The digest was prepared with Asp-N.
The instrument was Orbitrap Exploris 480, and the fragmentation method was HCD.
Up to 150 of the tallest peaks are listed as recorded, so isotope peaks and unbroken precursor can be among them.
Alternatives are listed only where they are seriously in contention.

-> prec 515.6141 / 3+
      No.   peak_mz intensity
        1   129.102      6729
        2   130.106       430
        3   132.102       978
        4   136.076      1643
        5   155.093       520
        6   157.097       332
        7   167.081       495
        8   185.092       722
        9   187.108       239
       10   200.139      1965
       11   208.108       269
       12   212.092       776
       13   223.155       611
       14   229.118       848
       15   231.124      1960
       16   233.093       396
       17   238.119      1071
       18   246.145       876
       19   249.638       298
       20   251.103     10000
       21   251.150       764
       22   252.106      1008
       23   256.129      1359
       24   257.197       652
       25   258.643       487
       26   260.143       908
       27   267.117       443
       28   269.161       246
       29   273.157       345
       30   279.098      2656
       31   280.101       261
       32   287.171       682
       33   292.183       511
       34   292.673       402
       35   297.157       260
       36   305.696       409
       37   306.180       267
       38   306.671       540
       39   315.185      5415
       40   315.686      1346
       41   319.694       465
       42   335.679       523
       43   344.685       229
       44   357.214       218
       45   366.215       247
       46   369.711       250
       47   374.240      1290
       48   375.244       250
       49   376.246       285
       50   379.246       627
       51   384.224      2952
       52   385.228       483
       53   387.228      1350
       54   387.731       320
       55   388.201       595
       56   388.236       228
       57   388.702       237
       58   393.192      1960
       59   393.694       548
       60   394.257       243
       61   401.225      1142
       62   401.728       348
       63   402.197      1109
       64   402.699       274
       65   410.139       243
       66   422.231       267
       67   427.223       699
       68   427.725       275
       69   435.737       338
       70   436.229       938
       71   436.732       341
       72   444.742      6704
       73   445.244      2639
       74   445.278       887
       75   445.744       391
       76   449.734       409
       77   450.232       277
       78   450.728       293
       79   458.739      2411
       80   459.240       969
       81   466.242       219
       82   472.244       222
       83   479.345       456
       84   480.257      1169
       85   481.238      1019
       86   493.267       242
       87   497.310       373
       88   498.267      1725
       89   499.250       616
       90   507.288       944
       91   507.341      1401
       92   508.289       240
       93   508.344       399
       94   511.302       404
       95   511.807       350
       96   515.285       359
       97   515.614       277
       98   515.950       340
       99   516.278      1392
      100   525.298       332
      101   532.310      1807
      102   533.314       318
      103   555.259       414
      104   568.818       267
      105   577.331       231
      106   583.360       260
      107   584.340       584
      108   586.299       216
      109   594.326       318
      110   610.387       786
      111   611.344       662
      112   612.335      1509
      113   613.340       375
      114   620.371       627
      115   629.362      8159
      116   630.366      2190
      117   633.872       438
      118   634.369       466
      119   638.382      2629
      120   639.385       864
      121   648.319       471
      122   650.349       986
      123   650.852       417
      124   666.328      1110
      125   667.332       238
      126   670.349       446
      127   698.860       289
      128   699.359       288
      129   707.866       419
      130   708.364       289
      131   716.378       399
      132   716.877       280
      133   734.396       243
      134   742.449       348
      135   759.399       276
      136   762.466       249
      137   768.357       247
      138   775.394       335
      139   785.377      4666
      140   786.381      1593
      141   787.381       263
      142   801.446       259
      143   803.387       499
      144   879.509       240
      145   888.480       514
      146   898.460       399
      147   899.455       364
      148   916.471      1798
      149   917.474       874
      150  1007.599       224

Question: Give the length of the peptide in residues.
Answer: Length: 13 residues.

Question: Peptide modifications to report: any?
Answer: None to report.

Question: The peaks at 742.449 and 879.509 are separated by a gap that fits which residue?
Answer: The observed gap, 137.060, agrees with the residue mass of histidine (H), 137.059.

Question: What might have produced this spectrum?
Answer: DYMKKHIPSAKNL
Confidence in the match: almost certain, 99%

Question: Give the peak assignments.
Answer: 132.102 y1, 136.076 imm(Y), 157.097 internal PS-28, 167.081 internal PS-18, 185.092 internal PS, 200.139 internal AK, 223.155 internal HI-28, 229.118 y2-17, 238.119 internal PSA-18, 246.145 y2, 251.103 a2, 251.150 internal HI, 252.106 a2 isotope, 256.129 internal PSA, 257.197 internal KK, 260.143 internal MK, 269.161 internal SAK-18, 279.098 b2, 280.101 b2 isotope, 287.171 internal SAK, 306.180 y6-18^2+, 306.671 y6-17^2+, 315.185 y6^2+, 315.686 y6^2+ isotope, 357.214 y3-17, 374.240 y3, 375.244 y3 isotope, 379.246 internal KHI, 384.224 internal PSAK, 385.228 internal PSAK isotope, 388.236 internal MKK, 393.192 b6-18^2+, 393.694 b6-18^2+ isotope, 394.257 internal KKH, 402.197 b6^2+, 402.699 b6^2+ isotope, 410.139 b3, 445.278 y4, 449.734 b7-18^2+, 450.232 b7-18^2+ isotope, 458.739 b7^2+, 459.240 b7^2+ isotope, 498.267 internal PSAKN, 507.341 internal KKHI, 508.344 internal KKHI isotope, 515.614 precursor^3+, 515.950 precursor^3+ isotope, 525.298 internal MKKH, 532.310 y5, 533.314 y5 isotope, 586.299 b10^2+, 612.335 y6-17, 613.340 y6-17 isotope, 629.362 y6, 630.366 y6 isotope, 633.872 y11^2+, 634.369 y11^2+ isotope, 648.319 b5-18, 650.349 b11^2+, 650.852 b11^2+ isotope, 666.328 b5, 667.332 b5 isotope, 698.860 b12-17^2+, 699.359 b12-17^2+ isotope, 742.449 y7, 775.394 a6, 785.377 b6-18, 786.381 b6-18 isotope, 787.381 b6-18 2nd isotope, 803.387 b6, 879.509 y8, 888.480 a7, 898.460 b7-18, 916.471 b7, 917.474 b7 isotope, 1007.599 y9

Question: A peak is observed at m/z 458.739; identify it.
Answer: m/z 458.739 corresponds to b7^2+, i.e. the first 7 residues (DYMKKHI), charge 2+.

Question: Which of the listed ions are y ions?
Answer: y1, y2, y3, y4, y5, y6, y7, y8, y9 and y11.

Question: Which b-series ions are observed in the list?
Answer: b2, b3, b5, b6, b7, b10 and b11.

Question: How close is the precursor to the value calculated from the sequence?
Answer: The expected m/z is 515.6133, making the error +1.5 ppm.